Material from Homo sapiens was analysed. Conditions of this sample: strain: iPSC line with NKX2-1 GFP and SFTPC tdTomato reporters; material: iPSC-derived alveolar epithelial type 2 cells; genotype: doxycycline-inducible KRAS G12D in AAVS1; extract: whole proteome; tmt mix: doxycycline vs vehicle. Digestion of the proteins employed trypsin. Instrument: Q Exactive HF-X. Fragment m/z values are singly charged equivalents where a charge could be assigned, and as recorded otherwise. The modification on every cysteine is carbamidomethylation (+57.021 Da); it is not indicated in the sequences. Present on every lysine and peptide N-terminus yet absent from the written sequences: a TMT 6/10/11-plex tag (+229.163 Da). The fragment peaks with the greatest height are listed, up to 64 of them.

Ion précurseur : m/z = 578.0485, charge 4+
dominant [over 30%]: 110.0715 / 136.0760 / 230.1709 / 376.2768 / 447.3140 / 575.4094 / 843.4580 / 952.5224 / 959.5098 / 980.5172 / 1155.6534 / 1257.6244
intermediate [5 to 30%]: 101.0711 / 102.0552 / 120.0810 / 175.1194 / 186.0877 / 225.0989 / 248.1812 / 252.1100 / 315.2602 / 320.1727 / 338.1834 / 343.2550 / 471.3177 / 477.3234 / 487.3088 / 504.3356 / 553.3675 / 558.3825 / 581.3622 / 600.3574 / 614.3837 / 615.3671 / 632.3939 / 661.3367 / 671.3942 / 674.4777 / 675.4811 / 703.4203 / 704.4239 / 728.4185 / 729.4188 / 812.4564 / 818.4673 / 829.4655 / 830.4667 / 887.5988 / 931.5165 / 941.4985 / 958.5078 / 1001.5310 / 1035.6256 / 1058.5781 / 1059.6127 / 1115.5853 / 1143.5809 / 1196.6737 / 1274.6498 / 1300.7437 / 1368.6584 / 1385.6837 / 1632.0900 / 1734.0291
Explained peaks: y1+ +K 376.2768; y2+ +Q 504.3356; y3+ +Q 632.3939; b1+ +L 343.2550; b3+ +TH 581.3622; b5+ +FD 843.4580; b6+ +H 980.5172; b7+ +Y 1143.5809; b8+ +N 1257.6244; b9+ +Q 1385.6837; y2-NH3+ 487.3088; y3-H2O+ 614.3837; y3-NH3+ 615.3671; b9-NH3+ 1368.6584; a1+ 315.2602; a3+ 553.3675; a6+ 952.5224; a7+ 1115.5853; imm(Q) 101.0711; imm(E) 102.0552; imm(H) 110.0715; imm(F) 120.0810; imm(Y) 136.0760; whole tag 230.1709
Rank 1: LTHFDHYNQYEQQK
Assignment confidence: 99%
Mods: only the fixed ones | Molecular formula: C99[13C]8H155N25[15N]2O30 | Theoretical neutral mass: 2308.1642 Da | Intensity explained: 50% | Protein match: Chromodomain-helicase-DNA-binding protein 7 (CHD7, Q9P2D1) | Measured neutral mass: 2308.165 Da